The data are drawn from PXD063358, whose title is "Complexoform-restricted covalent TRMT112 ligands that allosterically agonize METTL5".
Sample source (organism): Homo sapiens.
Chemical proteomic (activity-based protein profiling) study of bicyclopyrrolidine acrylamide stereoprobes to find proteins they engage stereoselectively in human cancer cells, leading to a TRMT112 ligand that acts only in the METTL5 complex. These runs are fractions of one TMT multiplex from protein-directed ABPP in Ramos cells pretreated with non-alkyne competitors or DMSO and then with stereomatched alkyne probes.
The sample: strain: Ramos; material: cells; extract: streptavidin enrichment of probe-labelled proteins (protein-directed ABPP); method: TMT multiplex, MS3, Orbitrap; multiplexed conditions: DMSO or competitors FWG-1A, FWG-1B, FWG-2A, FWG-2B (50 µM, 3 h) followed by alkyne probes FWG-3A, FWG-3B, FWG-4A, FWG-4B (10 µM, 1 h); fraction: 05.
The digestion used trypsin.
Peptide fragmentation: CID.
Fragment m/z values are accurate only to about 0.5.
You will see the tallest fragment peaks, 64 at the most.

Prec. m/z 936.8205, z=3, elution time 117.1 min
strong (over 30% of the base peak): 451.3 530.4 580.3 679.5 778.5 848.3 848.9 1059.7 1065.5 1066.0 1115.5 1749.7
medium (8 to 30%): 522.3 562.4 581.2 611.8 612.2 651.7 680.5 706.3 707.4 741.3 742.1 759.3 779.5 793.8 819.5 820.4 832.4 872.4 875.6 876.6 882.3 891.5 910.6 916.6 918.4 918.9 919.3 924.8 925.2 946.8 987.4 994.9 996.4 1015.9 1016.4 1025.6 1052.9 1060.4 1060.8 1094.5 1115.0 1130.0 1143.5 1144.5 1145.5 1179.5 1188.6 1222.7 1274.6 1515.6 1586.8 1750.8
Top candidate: EEENASVIDSAELQAYPALVVEK(tmtpro)
Chance of being right: 99%
Mods: a TMTpro tag on K23 | Elemental formula: C117[13C]7H199N27[15N]2O44 | Monoisotopic mass: 2807.4401 Da | Precursor mass error: -0.2 ppm | Cleavages seen: 13 of 22 | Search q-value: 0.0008 | Protein: DNA-dependent protein kinase catalytic subunit (PRKDC, P78527) | Precursor neutral mass: 2807.440 Da
What each peak is:
451.3 y1
580.3 y2
679.5 y3
778.5 y4
891.5 y5
1059.7 y7
530.4 y7 2+
1222.7 y8
612.2 y8 2+
832.4 y12 2+
1025.6 y16 2+
759.3 b7
872.4 b8
987.4 b9
1145.5 b11
1274.6 b12
1515.6 b14
1586.8 b15
793.8 b15 2+
1749.7 b16
875.6 b16 2+
1015.9 b19 2+
1065.5 b20 2+
1115.5 b21 2+
1179.5 b22 2+
562.4 y2-H2O
741.3 b7-H2O
581.2 y2 isotope
680.5 y3 isotope
779.5 y4 isotope
1750.8 b16 isotope